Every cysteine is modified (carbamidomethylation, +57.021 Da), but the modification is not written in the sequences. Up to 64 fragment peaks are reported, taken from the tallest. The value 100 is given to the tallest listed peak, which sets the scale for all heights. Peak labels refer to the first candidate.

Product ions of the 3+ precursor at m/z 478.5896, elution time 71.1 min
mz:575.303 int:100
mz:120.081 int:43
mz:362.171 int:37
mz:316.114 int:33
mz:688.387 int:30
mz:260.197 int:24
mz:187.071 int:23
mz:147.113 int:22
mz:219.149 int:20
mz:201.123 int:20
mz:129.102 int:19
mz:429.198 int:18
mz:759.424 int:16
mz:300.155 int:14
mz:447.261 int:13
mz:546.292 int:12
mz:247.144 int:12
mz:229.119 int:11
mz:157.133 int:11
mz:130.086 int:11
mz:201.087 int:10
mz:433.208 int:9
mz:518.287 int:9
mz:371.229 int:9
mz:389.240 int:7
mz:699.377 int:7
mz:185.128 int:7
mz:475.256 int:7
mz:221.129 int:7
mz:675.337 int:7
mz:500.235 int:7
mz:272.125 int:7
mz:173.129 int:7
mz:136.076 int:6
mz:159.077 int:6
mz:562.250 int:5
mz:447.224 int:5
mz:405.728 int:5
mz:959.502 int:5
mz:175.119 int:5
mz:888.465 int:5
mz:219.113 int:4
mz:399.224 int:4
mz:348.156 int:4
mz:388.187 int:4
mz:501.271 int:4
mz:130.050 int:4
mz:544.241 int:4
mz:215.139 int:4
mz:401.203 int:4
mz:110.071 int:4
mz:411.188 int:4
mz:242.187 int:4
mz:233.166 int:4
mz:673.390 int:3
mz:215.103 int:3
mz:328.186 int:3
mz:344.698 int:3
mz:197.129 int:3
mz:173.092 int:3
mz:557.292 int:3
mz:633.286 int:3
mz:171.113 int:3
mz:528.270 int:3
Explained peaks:
y1+ +K 147.113
y2+ +I 260.197
y3+ +E 389.240
y4+ +E 518.287
y5+ +G 575.303
y6+ +L 688.387
y6++ 344.698
y7+ +A 759.424
y8+ +E 888.465
y9+ +A 959.502
b2+ +FV 247.144
b3+ +D 362.171
b4+ +I 475.256
b5+ +A 546.292
b6+ +E 675.337
y1-H2O+ 129.102
y1-NH3+ 130.086
y2-H2O+ 242.187
y3-H2O+ 371.229
y5-H2O+ 557.292
a2+ 219.149
a4+ 447.261
internal IA-CO 157.133
internal GE-CO 159.077
internal LG 171.113
internal AE-CO 173.092
internal IA 185.128
internal GE 187.071
internal AE 201.087
internal DI-CO 201.123
internal VD 215.103
internal DI 229.119
internal AEA 272.125
internal DIA 300.155
internal GEE 316.114
internal VDI 328.186
internal VDIA 399.224
internal DIAE 429.198
immonium F 120.081
Proposed peptide: FVDIAEALGEEIK
Probability correct: 99%
Molecular formula: C65H104N14O22; Precursor mass error: +1.4 ppm; Explained intensity: 83%; Residues whose order the peaks leave open: F1-V2

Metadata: Proteolysis: trypsin. Fragmentation was carried out by HCD, with Orbitrap Exploris 480 as the instrument.